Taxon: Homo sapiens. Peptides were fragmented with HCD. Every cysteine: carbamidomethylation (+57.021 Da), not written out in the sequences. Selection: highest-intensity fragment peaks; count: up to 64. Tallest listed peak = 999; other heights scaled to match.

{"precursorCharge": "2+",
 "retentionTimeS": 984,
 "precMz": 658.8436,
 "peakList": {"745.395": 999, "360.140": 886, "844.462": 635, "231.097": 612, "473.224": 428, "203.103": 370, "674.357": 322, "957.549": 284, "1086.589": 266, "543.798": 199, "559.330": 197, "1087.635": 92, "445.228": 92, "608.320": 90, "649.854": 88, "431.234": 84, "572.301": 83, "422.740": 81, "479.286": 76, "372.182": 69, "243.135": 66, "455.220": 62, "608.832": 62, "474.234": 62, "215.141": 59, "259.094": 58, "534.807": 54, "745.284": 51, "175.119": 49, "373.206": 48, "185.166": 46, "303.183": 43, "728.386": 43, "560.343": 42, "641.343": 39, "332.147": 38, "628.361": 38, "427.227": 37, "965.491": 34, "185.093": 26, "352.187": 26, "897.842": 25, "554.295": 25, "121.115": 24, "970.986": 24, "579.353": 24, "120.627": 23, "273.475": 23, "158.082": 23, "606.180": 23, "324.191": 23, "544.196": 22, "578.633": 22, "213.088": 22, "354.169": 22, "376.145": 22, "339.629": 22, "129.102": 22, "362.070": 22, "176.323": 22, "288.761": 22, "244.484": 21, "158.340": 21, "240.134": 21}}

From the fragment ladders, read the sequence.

The 2+ precursor ion, m/z 658.8436, has neutral mass 1315.673 Da.

y series, read from the C-terminus, starting from water plus a proton (19.018):
y1 175.119: +156.101 = R
y3 431.234: +256.115 = tentatively Q + Q
y4 559.330: +128.096 = K
y5 674.357: +115.027 = tentatively D
y6 745.395: +71.038 = A
y7 844.462: +99.067 = V
y8 957.549: +113.087 = L/I
y9 1086.589: +129.040 = E
Between the last y ion and the whole peptide (MH+): 230.09 = a gap (could be E + T, or M + V, in either order)

Beginning at a proton (1.007), read the b ions from the N-terminus:
b2 231.097: +230.090 = a gap (could be E + T, or M + V, in either order)
b3 360.140: +129.043 = E
b4 473.224: +113.084 = L/I

Combined: [gap 230.090]ELVA[gap 115.027]K[gap 256.115]R. These steps give only the mass of each gap. L is written for L/I.

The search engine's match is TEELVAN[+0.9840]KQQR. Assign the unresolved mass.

TE accounts for the 230.090 gap (calc. 230.090).
N[+0.9840] accounts for the 115.027 gap (calc. 115.027).
QQ accounts for the 256.115 gap (calc. 256.117).
Its calculated mass is 1315.673 Da, and the precursor gives 1315.673.

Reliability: 0.99
Fragment ions: y1 +R 175.12; y3 +QQ 431.23; y4 +K 559.33; y5 +N[+0.9840] 674.36; y6 +A 745.40; y7 +V 844.46; y8 +L 957.55; y9 +E 1086.59; y9 2+ 543.80; y10 2+ +E 608.32; b2 +TE 231.10; b3 +E 360.14; b4 +L 473.22; b2-H2O 213.09; a2 203.10; a3 332.15; a4 445.23; int. EL-CO 215.14; int. EL 243.14; int. EE 259.09